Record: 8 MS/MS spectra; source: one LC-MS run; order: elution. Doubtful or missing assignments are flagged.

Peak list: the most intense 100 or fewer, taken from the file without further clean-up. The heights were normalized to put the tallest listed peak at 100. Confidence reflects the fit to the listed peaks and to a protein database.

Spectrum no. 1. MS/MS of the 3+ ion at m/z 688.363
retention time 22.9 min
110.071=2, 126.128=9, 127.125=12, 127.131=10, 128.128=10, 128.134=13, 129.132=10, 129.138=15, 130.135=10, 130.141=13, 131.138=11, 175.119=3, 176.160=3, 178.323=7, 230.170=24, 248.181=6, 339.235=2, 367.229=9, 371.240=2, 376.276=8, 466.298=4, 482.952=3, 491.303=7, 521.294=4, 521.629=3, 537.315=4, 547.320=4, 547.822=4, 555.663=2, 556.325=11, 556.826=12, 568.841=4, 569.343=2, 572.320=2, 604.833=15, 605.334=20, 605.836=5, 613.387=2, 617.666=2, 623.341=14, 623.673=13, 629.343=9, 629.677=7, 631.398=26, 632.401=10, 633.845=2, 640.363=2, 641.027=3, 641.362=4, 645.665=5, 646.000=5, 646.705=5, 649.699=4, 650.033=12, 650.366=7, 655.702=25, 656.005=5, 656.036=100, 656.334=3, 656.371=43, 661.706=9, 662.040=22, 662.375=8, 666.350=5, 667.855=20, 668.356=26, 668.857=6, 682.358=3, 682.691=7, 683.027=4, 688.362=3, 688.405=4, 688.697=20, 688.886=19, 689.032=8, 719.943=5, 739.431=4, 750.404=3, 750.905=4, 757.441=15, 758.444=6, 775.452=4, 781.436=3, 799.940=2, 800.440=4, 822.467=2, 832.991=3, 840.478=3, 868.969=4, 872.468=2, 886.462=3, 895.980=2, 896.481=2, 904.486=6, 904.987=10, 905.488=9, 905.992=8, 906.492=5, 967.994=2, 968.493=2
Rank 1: (+229.16)-HVSSVTPRN(+0.98)GS(+79.97)PGTK(+229.16)
Assignment confidence: good
Modified residues: a TMT 6/10/11-plex tag on the N-terminus, deamidation on N9, phosphorylation on S11 and a TMT 6/10/11-plex tag on K15
Molecular formula: C79[13C]8H146N23[15N]2O30P
Intensity explained: 45%
Assignments: 376.28 = y1, 631.40 = y4, 367.23 = b1, 466.30 = b2, 640.36 = b4, 739.43 = b5, 840.48 = b6, 547.32 = b8²⁺, 604.83 = b9²⁺, 613.39 = y4-H2O, 757.44 = y6-H3PO4, 872.47 = y7-H3PO4, 750.40 = y13-H3PO4²⁺, 799.94 = y14-H3PO4²⁺, 822.47 = b6-H2O, 667.86 = b11-H3PO4²⁺, 339.24 = a1, 655.70 = prec-H3PO4³⁺, 682.36 = prec-H2O³⁺, 682.69 = prec-NH3³⁺, 688.36 = prec³⁺, 110.07 = imm(H), 230.17 = tag ion, 126.13 = reporter, 127.13 = reporter, 127.13 = reporter, 128.13 = reporter, 128.13 = reporter, 129.13 = reporter, 129.14 = reporter, 130.14 = reporter, 130.14 = reporter, 131.14 = reporter, 547.82 = b8²⁺ isotope, 605.33 = b9²⁺ isotope, 605.84 = b9²⁺ 2nd isotope, 632.40 = y4 isotope, 668.36 = b11-H3PO4²⁺ isotope, 668.86 = b11-H3PO4²⁺ 2nd isotope, 683.03 = prec-NH3³⁺ isotope, 750.91 = y13-H3PO4²⁺ isotope, 758.44 = y6-H3PO4 isotope, 800.44 = y14-H3PO4²⁺ isotope

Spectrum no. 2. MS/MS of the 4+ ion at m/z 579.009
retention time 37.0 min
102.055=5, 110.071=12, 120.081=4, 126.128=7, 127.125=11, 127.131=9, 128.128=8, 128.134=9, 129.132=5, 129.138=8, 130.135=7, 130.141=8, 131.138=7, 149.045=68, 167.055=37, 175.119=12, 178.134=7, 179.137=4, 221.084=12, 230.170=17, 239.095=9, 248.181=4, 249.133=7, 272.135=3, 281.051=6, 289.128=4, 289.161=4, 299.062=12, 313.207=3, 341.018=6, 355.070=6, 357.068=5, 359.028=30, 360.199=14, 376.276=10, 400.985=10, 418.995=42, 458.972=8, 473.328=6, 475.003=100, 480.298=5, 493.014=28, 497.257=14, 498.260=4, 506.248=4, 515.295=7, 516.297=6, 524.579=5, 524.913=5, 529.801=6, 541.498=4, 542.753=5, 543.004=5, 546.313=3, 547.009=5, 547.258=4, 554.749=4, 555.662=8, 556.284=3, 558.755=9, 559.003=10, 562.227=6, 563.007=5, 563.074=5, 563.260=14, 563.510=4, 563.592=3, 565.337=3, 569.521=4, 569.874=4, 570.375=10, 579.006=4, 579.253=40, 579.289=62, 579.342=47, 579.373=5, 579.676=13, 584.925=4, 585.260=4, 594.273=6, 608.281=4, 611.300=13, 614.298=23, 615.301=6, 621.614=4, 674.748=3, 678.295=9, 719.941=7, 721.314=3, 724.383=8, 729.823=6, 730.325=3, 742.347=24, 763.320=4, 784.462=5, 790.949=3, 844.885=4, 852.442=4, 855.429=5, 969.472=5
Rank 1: (+229.16)-M(+15.99)EGDLN(+0.98)EMEIQLS(+79.97)HANR
Assignment confidence: speculative
Runners-up: (+229.16)-M(+15.99)EGDLNEMEIQLS(+79.97)HANR picked at isotope +1 [speculative]
Assignments (first sequence): 175.12 = y1, 289.16 = y2, 360.20 = y3, 497.26 = y4, 249.13 = y4²⁺, 506.25 = b2, 678.30 = b4, 272.14 = y2-NH3, 614.30 = b4-CH4SO, 563.01 = prec-CH4SO⁴⁺, 579.01 = prec⁴⁺, 102.06 = imm(E), 110.07 = imm(H), 230.17 = tag ion, 126.13 = reporter, 127.13 = reporter, 127.13 = reporter, 128.13 = reporter, 128.13 = reporter, 129.13 = reporter, 129.14 = reporter, 130.14 = reporter, 130.14 = reporter, 131.14 = reporter, 498.26 = y4 isotope, 563.26 = prec-CH4SO⁴⁺ isotope, 563.51 = prec-CH4SO⁴⁺ 2nd isotope, 615.30 = b4-CH4SO isotope

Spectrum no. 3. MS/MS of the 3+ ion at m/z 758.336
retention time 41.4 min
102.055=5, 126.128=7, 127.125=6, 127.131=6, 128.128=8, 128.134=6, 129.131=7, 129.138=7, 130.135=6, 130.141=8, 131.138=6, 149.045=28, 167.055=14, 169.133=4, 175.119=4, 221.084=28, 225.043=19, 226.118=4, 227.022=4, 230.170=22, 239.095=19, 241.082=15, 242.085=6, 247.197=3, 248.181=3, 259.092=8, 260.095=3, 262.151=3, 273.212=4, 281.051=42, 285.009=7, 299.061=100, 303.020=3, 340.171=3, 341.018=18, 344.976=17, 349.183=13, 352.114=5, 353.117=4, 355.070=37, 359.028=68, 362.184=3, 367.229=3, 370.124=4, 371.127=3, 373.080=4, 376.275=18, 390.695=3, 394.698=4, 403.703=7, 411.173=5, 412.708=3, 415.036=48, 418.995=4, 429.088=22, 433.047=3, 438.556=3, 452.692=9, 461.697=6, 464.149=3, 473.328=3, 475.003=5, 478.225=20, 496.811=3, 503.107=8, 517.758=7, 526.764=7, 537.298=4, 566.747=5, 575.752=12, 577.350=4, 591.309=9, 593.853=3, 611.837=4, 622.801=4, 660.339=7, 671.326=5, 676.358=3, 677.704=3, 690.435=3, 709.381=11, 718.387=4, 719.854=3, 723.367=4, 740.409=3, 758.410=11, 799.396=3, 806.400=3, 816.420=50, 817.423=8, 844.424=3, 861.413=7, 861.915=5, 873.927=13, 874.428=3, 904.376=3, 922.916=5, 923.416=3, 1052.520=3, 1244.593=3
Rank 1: (+229.16)-HTS(+79.97)ADTLDVGC(+45.99)PQLESSR picked at isotope +2
Assignment confidence: tentative
Runners-up: (+229.16)-HT(+79.97)SADTLDVGC(+45.99)PQLESSR picked at isotope +2 [tentative]
Assignments (first sequence): 175.12 = y1, 262.15 = y2, 349.18 = y3, 478.23 = y4, 591.31 = y5, 816.42 = y7, 367.23 = b1, 411.17 = b5²⁺, 461.70 = b6²⁺, 575.75 = b8²⁺, 799.40 = y7-NH3, 537.30 = b3-H3PO4, 723.37 = b5-H3PO4, 362.18 = b5-H3PO4²⁺, 904.38 = b6-H2O, 412.71 = b6-H3PO4²⁺, 452.69 = b6-H2O²⁺, 1052.52 = b8-H3PO4, 526.76 = b8-H3PO4²⁺, 566.75 = b8-H2O²⁺, 102.06 = imm(E), 230.17 = tag ion, 126.13 = reporter, 127.13 = reporter, 127.13 = reporter, 128.13 = reporter, 128.13 = reporter, 129.13 = reporter, 129.14 = reporter, 130.14 = reporter, 130.14 = reporter, 131.14 = reporter, 817.42 = y7 isotope

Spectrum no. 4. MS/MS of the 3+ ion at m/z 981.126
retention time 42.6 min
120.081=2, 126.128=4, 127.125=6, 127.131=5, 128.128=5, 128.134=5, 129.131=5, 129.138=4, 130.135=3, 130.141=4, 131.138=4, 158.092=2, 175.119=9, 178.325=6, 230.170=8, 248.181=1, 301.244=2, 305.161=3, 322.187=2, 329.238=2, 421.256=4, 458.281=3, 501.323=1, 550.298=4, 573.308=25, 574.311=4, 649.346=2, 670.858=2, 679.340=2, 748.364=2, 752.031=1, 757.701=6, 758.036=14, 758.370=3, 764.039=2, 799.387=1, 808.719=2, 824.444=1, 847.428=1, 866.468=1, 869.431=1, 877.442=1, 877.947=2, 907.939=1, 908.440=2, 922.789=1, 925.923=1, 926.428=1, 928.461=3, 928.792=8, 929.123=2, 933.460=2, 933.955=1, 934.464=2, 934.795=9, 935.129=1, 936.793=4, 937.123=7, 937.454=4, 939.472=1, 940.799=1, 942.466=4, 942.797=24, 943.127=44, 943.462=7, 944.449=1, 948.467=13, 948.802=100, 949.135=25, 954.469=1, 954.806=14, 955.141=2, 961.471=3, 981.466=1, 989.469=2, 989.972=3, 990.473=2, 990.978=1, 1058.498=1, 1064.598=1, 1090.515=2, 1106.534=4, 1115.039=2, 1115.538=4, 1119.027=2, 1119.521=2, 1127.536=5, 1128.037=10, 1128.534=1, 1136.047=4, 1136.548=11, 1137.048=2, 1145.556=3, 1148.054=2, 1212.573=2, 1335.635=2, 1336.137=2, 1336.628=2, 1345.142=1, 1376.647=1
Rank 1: (+229.16)-VQDHRYPGREVGEENVS(+79.97)EEVFR picked at isotope +1
Assignment confidence: fair
Runners-up: (+229.16)-VQ(+0.98)DHRY(+79.97)PGREVGEENVSEEVFR [speculative]
Assignments (first sequence): 175.12 = y1, 322.19 = y2, 421.26 = y3, 550.30 = y4, 679.34 = y5, 329.24 = b1, 158.09 = y1-NH3, 305.16 = y2-NH3, 748.36 = y6-H3PO4, 847.43 = y7-H3PO4, 961.47 = y8-H3PO4, 1090.52 = y9-H3PO4, 907.94 = y16-H3PO4²⁺, 989.47 = y17-H3PO4²⁺, 1136.05 = y19-H3PO4²⁺, 301.24 = a1, 120.08 = imm(F), 230.17 = tag ion, 126.13 = reporter, 127.13 = reporter, 127.13 = reporter, 128.13 = reporter, 128.13 = reporter, 129.13 = reporter, 129.14 = reporter, 130.14 = reporter, 130.14 = reporter, 131.14 = reporter, 908.44 = y16-H3PO4²⁺ isotope, 989.97 = y17-H3PO4²⁺ isotope, 990.47 = y17-H3PO4²⁺ 2nd isotope, 990.98 = y17-H3PO4²⁺ 3rd isotope, 1136.55 = y19-H3PO4²⁺ isotope, 1137.05 = y19-H3PO4²⁺ 2nd isotope

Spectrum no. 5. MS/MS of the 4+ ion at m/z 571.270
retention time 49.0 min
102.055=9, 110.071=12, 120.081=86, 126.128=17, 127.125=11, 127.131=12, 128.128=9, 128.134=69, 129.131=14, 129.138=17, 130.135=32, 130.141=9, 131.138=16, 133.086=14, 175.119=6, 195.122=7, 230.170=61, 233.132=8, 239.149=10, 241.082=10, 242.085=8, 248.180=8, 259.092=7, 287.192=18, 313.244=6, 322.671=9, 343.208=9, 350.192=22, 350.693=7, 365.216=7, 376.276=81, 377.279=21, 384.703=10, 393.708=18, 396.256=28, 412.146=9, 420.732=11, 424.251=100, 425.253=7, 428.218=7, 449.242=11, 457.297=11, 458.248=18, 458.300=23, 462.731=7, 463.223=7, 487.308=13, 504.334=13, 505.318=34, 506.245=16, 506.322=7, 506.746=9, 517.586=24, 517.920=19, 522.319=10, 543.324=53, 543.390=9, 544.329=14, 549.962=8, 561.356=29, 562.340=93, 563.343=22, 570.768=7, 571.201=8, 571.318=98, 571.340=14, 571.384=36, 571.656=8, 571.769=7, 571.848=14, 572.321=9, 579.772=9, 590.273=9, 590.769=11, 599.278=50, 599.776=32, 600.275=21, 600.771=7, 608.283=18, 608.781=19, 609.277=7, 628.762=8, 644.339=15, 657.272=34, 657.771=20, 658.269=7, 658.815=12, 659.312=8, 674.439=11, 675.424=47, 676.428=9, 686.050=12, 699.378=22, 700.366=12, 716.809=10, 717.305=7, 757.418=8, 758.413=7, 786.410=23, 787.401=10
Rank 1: (+229.16)-GHFQSSS(+79.97)SEGFM(+15.99)LGQ(+0.98)K(+229.16)
Assignment confidence: fair
Runners-up: (+229.16)-GHFQSS(+79.97)SSEGFM(+15.99)LGQK(+229.16) picked at isotope +1 [speculative]
Assignments (first sequence): 376.28 = y1, 505.32 = y2, 562.34 = y3, 675.42 = y4, 287.19 = b1, 424.25 = b2, 699.38 = b4, 350.19 = b4²⁺, 786.41 = b5, 393.71 = b5²⁺, 628.76 = b9²⁺, 657.27 = b10²⁺, 487.31 = y2-H2O, 544.33 = y3-H2O, 384.70 = b5-H2O²⁺, 428.22 = b6-H2O²⁺, 579.77 = b9-H3PO4²⁺, 608.28 = b10-H3PO4²⁺, 396.26 = a2, 543.32 = a3, 758.41 = a5, 102.06 = imm(E), 110.07 = imm(H), 120.08 = imm(F), 230.17 = tag ion, 126.13 = reporter, 127.13 = reporter, 127.13 = reporter, 128.13 = reporter, 128.13 = reporter, 129.13 = reporter, 129.14 = reporter, 130.14 = reporter, 130.14 = reporter, 131.14 = reporter, 350.69 = b4²⁺ isotope, 377.28 = y1 isotope, 425.25 = b2 isotope, 506.32 = y2 isotope, 563.34 = y3 isotope, 608.78 = b10-H3PO4²⁺ isotope, 609.28 = b10-H3PO4²⁺ 2nd isotope, 657.77 = b10²⁺ isotope, 658.27 = b10²⁺ 2nd isotope, 676.43 = y4 isotope

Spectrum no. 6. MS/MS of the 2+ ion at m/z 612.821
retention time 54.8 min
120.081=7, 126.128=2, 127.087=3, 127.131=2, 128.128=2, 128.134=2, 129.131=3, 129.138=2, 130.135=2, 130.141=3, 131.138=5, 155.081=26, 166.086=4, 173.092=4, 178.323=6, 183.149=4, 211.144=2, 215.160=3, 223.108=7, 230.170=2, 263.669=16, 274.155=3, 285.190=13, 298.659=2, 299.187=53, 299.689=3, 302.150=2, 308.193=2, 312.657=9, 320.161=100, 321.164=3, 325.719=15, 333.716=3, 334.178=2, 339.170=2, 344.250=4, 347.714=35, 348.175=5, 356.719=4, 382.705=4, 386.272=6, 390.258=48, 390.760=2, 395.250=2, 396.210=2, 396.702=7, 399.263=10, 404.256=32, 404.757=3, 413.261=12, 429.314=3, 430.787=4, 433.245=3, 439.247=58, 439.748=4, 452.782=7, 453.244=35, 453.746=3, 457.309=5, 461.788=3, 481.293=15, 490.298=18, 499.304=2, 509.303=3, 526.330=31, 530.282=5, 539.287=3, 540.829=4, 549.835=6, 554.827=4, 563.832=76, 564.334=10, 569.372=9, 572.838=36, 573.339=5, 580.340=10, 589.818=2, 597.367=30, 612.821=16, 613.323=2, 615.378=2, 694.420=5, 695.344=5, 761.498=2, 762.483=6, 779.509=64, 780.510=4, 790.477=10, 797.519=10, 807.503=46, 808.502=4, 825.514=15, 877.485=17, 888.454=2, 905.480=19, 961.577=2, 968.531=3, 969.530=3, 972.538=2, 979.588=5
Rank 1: (+229.16)-RAS(+79.97)APLPGF
Assignment confidence: firm
Modified residues: a TMT 6/10/11-plex tag on the N-terminus and phosphorylation on S3
Molecular formula: C50[13C]4H87N13[15N]O16P
Intensity explained: 59%
Cleavage: one end was not made by the enzyme
Assignments: 166.09 = y1, 223.11 = y2, 320.16 = y3, 433.25 = y4, 386.27 = b1, 457.31 = b2, 695.34 = b4, 348.18 = b4²⁺, 396.70 = b5²⁺, 905.48 = b6, 453.24 = b6²⁺, 530.28 = b8²⁺, 302.15 = y3-H2O, 526.33 = b3-H3PO4, 597.37 = b4-H3PO4, 299.19 = b4-H3PO4²⁺, 339.17 = b4-H2O²⁺, 694.42 = b5-H3PO4, 347.71 = b5-H3PO4²⁺, 807.50 = b6-H3PO4, 888.45 = b6-NH3, 404.26 = b6-H3PO4²⁺, 452.78 = b7-H3PO4²⁺, 961.58 = b8-H3PO4, 481.29 = b8-H3PO4²⁺, 429.31 = a2, 877.49 = a6, 563.83 = prec-H3PO4²⁺, 612.82 = prec²⁺, 127.09 = PG-CO internal, 155.08 = PG internal, 183.15 = PL-CO internal, 211.14 = PL internal, 120.08 = imm(F), 230.17 = tag ion, 126.13 = reporter, 127.13 = reporter, 128.13 = reporter, 128.13 = reporter, 129.13 = reporter, 129.14 = reporter, 130.14 = reporter, 130.14 = reporter, 131.14 = reporter, 299.69 = b4-H3PO4²⁺ isotope, 321.16 = y3 isotope, 404.76 = b6-H3PO4²⁺ isotope, 453.75 = b6²⁺ isotope, 564.33 = prec-H3PO4²⁺ isotope, 613.32 = prec²⁺ isotope, 808.50 = b6-H3PO4 isotope

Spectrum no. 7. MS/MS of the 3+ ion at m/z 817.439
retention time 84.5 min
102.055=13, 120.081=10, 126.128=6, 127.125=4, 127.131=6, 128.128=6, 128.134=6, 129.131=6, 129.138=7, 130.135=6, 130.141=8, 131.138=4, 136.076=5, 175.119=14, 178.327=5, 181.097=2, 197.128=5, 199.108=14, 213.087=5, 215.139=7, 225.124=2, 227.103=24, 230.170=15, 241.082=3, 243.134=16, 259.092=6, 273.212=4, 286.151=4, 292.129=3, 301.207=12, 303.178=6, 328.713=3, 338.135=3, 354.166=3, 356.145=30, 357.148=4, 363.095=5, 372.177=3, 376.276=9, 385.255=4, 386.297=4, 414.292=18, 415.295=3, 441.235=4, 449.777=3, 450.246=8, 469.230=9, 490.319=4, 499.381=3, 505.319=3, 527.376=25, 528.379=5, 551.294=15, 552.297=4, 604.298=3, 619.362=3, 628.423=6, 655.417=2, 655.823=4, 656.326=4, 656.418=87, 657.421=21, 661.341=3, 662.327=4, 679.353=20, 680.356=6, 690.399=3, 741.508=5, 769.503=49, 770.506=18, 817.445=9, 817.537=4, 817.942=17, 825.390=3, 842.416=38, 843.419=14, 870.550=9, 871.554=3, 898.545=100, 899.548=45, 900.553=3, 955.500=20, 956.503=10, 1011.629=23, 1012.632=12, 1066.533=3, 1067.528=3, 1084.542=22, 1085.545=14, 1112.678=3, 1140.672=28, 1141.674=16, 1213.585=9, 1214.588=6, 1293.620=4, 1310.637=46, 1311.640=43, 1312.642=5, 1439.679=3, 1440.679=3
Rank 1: (+229.16)-ALLELQ(+0.98)LEPEELYQTFQR
Assignment confidence: tentative
Runners-up: (+229.16)-ALLELQ(+0.98)LEPEEIYQTFQR [tentative]
Assignments (first sequence): 175.12 = y1, 303.18 = y2, 450.25 = y3, 551.29 = y4, 679.35 = y5, 842.42 = y6, 955.50 = y7, 1084.54 = y8, 1213.59 = y9, 1310.64 = y10, 655.82 = y10²⁺, 1439.68 = y11, 301.21 = b1, 414.29 = b2, 527.38 = b3, 656.42 = b4, 769.50 = b5, 898.55 = b6, 1011.63 = b7, 1140.67 = b8, 286.15 = y2-NH3, 661.34 = y5-H2O, 662.33 = y5-NH3, 825.39 = y6-NH3, 1066.53 = y8-H2O, 1293.62 = y10-NH3, 273.21 = a1, 386.30 = a2, 499.38 = a3, 628.42 = a4, 741.51 = a5, 870.55 = a6, 1112.68 = a8, 199.11 = EP-CO internal, 215.14 = LE-CO internal, 225.12 = LE-H2O internal, 227.10 = EP internal, 241.08 = EE-H2O internal, 243.13 = LE internal, 259.09 = EE internal, 292.13 = YQ internal, 338.14 = EPE-H2O internal, 354.17 = ELQ(+0.98)-H2O internal, 356.15 = EPE internal, 372.18 = ELQ(+0.98) internal, 469.23 = Q(+0.98)LEP internal, 102.06 = imm(E), 120.08 = imm(F), 136.08 = imm(Y), 230.17 = tag ion, 126.13 = reporter, 127.13 = reporter, 127.13 = reporter, 128.13 = reporter, 128.13 = reporter, 129.13 = reporter, 129.14 = reporter, 130.14 = reporter, 130.14 = reporter, 131.14 = reporter, 357.15 = EPE internal isotope, 415.30 = b2 isotope, 528.38 = b3 isotope, 552.30 = y4 isotope, 656.33 = y10²⁺ isotope, 657.42 = b4 isotope, 680.36 = y5 isotope, 770.51 = b5 isotope, 843.42 = y6 isotope, 871.55 = a6 isotope, 899.55 = b6 isotope, 900.55 = b6 2nd isotope, 956.50 = y7 isotope, 1012.63 = b7 isotope, 1067.53 = y8-H2O isotope, 1085.55 = y8 isotope, 1141.67 = b8 isotope, 1214.59 = y9 isotope, 1311.64 = y10 isotope, 1312.64 = y10 2nd isotope, 1440.68 = y11 isotope

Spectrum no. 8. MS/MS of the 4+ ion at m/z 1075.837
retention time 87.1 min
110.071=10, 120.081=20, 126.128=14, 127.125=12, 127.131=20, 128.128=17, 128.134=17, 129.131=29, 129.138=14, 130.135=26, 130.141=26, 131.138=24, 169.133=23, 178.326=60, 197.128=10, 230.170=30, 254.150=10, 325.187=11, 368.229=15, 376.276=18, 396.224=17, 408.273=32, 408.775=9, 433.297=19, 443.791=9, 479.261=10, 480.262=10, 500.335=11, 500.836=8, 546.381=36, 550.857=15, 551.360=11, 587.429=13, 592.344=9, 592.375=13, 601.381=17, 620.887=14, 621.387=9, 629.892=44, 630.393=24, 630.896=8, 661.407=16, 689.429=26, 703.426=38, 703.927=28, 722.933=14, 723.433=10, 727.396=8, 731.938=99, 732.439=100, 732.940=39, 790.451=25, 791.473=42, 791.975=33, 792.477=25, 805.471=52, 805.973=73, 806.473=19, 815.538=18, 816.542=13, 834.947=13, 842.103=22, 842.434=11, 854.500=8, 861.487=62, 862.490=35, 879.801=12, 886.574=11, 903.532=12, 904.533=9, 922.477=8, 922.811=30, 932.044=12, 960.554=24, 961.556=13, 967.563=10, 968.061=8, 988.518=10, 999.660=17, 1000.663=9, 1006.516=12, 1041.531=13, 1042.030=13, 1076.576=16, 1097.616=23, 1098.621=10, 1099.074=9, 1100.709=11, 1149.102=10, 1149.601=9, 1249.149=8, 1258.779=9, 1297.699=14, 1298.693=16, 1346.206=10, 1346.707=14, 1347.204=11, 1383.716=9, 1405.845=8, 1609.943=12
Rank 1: (+229.16)-K(+229.16)LDALTTGFGFPVGAATLADEVGVDVAQ(+0.98)HVAEDLGK(+229.16)
Assignment confidence: firm
Modified residues: a TMT 6/10/11-plex tag on the N-terminus, a TMT 6/10/11-plex tag on K1, deamidation on Q28 and a TMT 6/10/11-plex tag on K36
Molecular formula: C185[13C]12H314N43[15N]3O60
Intensity explained: 78%
Assignments: 376.28 = y1, 433.30 = y2, 546.38 = y3, 661.41 = y4, 790.45 = y5, 861.49 = y6, 960.55 = y7, 1097.62 = y8, 1297.70 = y10, 1041.53 = y18²⁺, 1346.21 = y25²⁺, 587.43 = b1, 815.54 = b3, 408.27 = b3²⁺, 886.57 = b4, 443.79 = b4²⁺, 999.66 = b5, 500.34 = b5²⁺, 1100.71 = b6, 550.86 = b6²⁺, 601.38 = b7²⁺, 1258.78 = b8, 629.89 = b8²⁺, 1405.85 = b9, 703.43 = b9²⁺, 731.94 = b10²⁺, 1609.94 = b11, 805.47 = b11²⁺, 903.53 = b13²⁺, 932.04 = b14²⁺, 967.56 = b15²⁺, 592.38 = b7-H2O²⁺, 620.89 = b8-H2O²⁺, 722.93 = b10-H2O²⁺, 169.13 = PV-CO internal, 197.13 = PV internal, 254.15 = PVG internal, 325.19 = PVGA internal, 396.22 = PVGAA internal, 110.07 = imm(H), 120.08 = imm(F), 230.17 = tag ion, 126.13 = reporter, 127.13 = reporter, 127.13 = reporter, 128.13 = reporter, 128.13 = reporter, 129.13 = reporter, 129.14 = reporter, 130.14 = reporter, 130.14 = reporter, 131.14 = reporter, 408.78 = b3²⁺ isotope, 500.84 = b5²⁺ isotope, 551.36 = b6²⁺ isotope, 621.39 = b8-H2O²⁺ isotope, 630.39 = b8²⁺ isotope, 630.90 = b8²⁺ 2nd isotope, 703.93 = b9²⁺ isotope, 723.43 = b10-H2O²⁺ isotope, 732.44 = b10²⁺ isotope, 732.94 = b10²⁺ 2nd isotope, 805.97 = b11²⁺ isotope, 806.47 = b11²⁺ 2nd isotope, 816.54 = b3 isotope, 862.49 = y6 isotope, 961.56 = y7 isotope, 968.06 = b15²⁺ isotope, 1000.66 = b5 isotope, 1042.03 = y18²⁺ isotope, 1098.62 = y8 isotope, 1298.69 = y10 isotope, 1346.71 = y25²⁺ isotope, 1347.20 = y25²⁺ 2nd isotope

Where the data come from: This sample is of Mus musculus origin. Sample conditions: strain: C57BL/6J; material: quadriceps muscle; extract: TiO2 phosphopeptide enrichment (acetyl-lysine flow-through); sex: male; mixed groups: young, aged, aged + Corylin, pooled reference. Digestion of the proteins employed trypsin. Acquisition instrument: Orbitrap Fusion Lumos.